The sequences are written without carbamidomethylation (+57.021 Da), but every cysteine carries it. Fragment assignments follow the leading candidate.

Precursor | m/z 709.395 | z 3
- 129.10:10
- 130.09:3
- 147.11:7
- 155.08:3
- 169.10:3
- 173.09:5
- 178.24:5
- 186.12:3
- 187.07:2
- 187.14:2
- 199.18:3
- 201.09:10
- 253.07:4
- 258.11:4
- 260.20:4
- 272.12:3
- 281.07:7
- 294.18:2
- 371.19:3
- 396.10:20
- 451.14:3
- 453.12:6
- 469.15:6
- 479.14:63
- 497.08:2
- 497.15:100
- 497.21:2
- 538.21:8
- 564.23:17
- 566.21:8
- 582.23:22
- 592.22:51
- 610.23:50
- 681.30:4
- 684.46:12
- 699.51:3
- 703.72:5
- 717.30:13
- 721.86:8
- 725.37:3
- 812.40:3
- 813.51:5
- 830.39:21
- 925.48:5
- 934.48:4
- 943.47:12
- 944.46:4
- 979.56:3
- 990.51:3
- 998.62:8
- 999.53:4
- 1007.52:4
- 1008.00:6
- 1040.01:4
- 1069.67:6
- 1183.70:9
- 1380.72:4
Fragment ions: 129.10 -> y1-H2O | 130.09 -> y1-NH3 | 147.11 -> y1 | 169.10 -> b2-NH3 | 186.12 -> b2 | 187.14 -> y3^2+ | 260.20 -> y2 | 684.46 -> y6 | 703.72 -> prec-NH3^3+ | 717.30 -> b7 | 721.86 -> b14^2+ | 813.51 -> y7 | 830.39 -> b8 | 925.48 -> b18-NH3^2+ | 943.47 -> b9 | 998.62 -> y9 | 999.53 -> y19^2+ | 1069.67 -> y10 | 1183.70 -> y11
Peptide call: KGTEDADLINAGKEPITLLK
Confidence: 99%
Lower-ranked matches: n/a
Mods: none; Monoisotopic mass: 2125.1630 Da; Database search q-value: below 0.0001; Protein: Probable succinyl-CoA:3-ketoacid coenzyme A transferase, mitochondrial (C05C10.3, Q09450); Protein positions: 354-373; Observed mass: 2125.163 Da; Residues whose order the peaks leave open: T3-D7, G12-K13, P15-T17

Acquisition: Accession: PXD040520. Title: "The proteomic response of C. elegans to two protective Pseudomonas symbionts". Sample from Caenorhabditis elegans. Recorded for this sample: material: whole body; genotype: wild type; treatment: Escherichia coli OP50 (control); time: 12 h post L4 (young adult); medium: peptone-free medium plates. Digestion was done with trypsin. Acquisition: HCD on Orbitrap Fusion Lumos.